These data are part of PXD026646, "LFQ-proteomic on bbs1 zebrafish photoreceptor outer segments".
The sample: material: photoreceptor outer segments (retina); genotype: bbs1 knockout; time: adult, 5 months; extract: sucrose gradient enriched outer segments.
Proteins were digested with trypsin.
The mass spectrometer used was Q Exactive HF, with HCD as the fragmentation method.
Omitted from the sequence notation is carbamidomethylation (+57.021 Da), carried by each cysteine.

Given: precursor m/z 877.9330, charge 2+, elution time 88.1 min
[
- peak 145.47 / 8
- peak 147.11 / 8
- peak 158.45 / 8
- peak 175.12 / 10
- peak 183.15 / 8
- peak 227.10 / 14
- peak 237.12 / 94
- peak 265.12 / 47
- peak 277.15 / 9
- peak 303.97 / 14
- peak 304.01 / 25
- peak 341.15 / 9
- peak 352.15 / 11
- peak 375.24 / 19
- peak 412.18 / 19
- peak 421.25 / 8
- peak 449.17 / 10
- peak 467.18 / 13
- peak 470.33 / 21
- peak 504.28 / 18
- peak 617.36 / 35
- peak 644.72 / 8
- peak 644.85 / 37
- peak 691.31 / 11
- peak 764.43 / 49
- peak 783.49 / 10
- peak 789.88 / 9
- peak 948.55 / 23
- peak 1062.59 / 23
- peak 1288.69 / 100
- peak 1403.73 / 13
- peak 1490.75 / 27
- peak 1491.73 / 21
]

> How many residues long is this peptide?
15 residues in total.

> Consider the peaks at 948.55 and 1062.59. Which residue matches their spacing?
Observed 114.04, residue mass 114.04, matched to asparagine (N).

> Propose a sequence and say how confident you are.
TYSDPENALFLESIR
Reliability: 0.99

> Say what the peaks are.
y1 175.12, y3 375.24, y4 504.28, y5 617.36, y6 764.43, y8 948.55, y9 1062.59, y11 1288.69, y11++ 644.85, y12 1403.73, y13 1490.75, b2 265.12, b3 352.15, b4 467.18, b4-H2O 449.17, a2 237.12, int(PE) 227.10, int(PEN) 341.15, int(PENA) 412.18

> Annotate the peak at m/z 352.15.
Assignment for m/z 352.15: b3, i.e. the first 3 residues (TYS), charge 1+.

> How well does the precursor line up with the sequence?
Referenced to the computed m/z of 877.9334, the error is -0.5 ppm.

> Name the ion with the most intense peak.
m/z 1288.69 represents y11, namely the last 11 residues (PENALFLESIR), charge 1+.